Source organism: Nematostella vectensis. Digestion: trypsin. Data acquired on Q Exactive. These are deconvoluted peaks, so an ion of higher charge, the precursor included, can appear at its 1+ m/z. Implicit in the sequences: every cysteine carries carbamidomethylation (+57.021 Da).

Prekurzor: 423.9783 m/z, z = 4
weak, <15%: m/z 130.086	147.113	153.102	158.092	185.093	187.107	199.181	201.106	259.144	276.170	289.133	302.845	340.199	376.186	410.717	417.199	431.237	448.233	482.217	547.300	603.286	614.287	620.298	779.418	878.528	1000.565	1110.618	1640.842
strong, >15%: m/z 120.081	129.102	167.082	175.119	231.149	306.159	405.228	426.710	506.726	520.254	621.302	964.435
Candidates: {"KFPNKKPMTTDVMR": 0.90}
Calculated mass: 1691.8851 Da
Backbone bonds with an ion: 6 of 13
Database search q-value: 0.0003
Observed mass: 1691.884 Da
Order not shown by the fragments: K1-F2, P3-T9
Peak identities: F immonium at 120.081 | y1-NH3+ at 158.092 | y1+ at 175.119 | b2-NH3+ at 259.144 | b2+ at 276.170 | y2-NH3+ at 289.133 | y2+ at 306.159 | internal PNK at 340.199 | y3+ at 405.228 | internal TTDV at 417.199 | y4+ at 520.254 | y5-H2O+ at 603.286 | y5+ at 621.302